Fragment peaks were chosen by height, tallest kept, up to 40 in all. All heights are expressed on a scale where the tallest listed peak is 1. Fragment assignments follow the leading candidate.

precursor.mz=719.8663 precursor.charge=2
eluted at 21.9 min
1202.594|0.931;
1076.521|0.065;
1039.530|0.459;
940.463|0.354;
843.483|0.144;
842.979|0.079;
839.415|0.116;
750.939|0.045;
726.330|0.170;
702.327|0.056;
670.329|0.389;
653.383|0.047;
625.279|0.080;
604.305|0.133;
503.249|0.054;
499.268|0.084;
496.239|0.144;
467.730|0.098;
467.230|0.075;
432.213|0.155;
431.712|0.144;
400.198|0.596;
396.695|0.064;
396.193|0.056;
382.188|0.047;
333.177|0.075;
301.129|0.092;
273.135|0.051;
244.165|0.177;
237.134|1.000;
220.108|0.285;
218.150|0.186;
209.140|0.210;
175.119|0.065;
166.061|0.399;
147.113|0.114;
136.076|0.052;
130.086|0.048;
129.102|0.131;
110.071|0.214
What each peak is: 147.113 -> y1 +K; 218.150 -> y2 +A; 333.177 -> y3 +D; 496.239 -> y4 +Y; 625.279 -> y5 +E; 726.330 -> y6 +T; 839.415 -> y7 +L; 940.463 -> y8 +T; 1039.530 -> y9 +V; 1202.594 -> y10 +Y; 670.329 -> y11++ +H; 237.134 -> b2 +VH; 400.198 -> b3 +Y; 499.268 -> b4 +V; 129.102 -> y1-H2O; 130.086 -> y1-NH3; 382.188 -> b3-H2O; 209.140 -> a2; 273.135 -> internal HY-CO; 301.129 -> internal HY; 110.071 -> imm. H; 136.076 -> imm. Y
ID: VHYVTLTEYDAK
Reliability: 99%
Formula: C66H99N15O21
Monoisotopic mass: 1437.7140 Da
Precursor error: +2.8 ppm
Bond coverage: 11 of 11
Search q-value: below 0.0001
From protein: 2,3-bisphosphoglycerate-independent phosphoglycerate mutase (gpmI, B2UMU5)
Protein positions: 290-301

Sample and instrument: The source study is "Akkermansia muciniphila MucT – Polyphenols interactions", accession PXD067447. The sample was taken from Akkermansia muciniphila ATCC BAA-835. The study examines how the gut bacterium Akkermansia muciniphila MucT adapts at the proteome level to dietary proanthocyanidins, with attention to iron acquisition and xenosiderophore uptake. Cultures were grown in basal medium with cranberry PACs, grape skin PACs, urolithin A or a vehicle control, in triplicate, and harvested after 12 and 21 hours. Sample conditions: strain: MucT (ATCC BAA-835); material: cells; medium: basal medium; treatment: vehicle control; time: 12 h. The protease used was trypsin. Recorded with HCD fragmentation (instrument: Orbitrap Exploris 480).